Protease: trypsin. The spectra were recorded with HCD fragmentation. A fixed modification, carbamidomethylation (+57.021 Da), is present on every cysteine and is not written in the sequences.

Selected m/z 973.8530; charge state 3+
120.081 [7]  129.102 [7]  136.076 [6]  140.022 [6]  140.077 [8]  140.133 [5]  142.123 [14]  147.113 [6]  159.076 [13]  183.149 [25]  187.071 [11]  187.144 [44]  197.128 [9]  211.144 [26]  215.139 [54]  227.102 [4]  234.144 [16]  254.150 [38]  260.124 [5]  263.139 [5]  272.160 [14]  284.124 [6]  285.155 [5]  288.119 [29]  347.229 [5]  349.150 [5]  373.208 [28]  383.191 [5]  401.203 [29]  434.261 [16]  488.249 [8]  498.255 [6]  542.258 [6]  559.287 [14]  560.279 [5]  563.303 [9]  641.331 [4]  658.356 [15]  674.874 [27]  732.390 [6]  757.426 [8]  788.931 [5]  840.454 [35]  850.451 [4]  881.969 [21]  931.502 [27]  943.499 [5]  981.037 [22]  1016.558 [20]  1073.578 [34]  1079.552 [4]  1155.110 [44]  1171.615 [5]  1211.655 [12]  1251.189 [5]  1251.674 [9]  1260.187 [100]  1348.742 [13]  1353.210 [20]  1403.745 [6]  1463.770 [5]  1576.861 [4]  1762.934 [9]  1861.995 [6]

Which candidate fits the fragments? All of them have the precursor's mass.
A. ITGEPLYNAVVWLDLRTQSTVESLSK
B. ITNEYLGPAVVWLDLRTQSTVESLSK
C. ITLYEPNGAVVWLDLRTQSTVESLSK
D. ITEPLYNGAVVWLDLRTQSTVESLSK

Final answer: A, ITGEPLYNAVVWLDLRTQSTVESLSK. Matched b and y ions: 29 for A, 22 for B, 22 for C and 22 for D.

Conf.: high
Annotation:
mz,ion
147.113,y1
234.144,y2
347.229,y3
434.261,y4
563.303,y5
850.451,y8
1079.552,y10
1348.742,y12
674.874,y12^2
1463.770,y13
732.390,y13^2
1576.861,y14
788.931,y14^2
1762.934,y15
881.969,y15^2
1861.995,y16
931.502,y16^2
981.037,y17^2
1016.558,y18^2
1073.578,y19^2
1155.110,y20^2
1211.655,y21^2
1260.187,y22^2
1353.210,y24^2
1403.745,y25^2
215.139,b2
272.160,b3
401.203,b4
498.255,b5
129.102,y1-H2O
373.208,y7-H2O^2
1251.674,y22-NH3^2
197.128,b2-H2O
254.150,b3-H2O
383.191,b4-H2O
187.144,a2
159.076,int. TG
183.149,int. PL-CO
187.071,int. GE
211.144,int. PL
227.102,int. EP
284.124,int. GEP
285.155,int. NAV
288.119,int. TGE
349.150,int. YNA
488.249,int. PLYN
559.287,int. PLYNA
658.356,int. PLYNAV
136.076,imm Y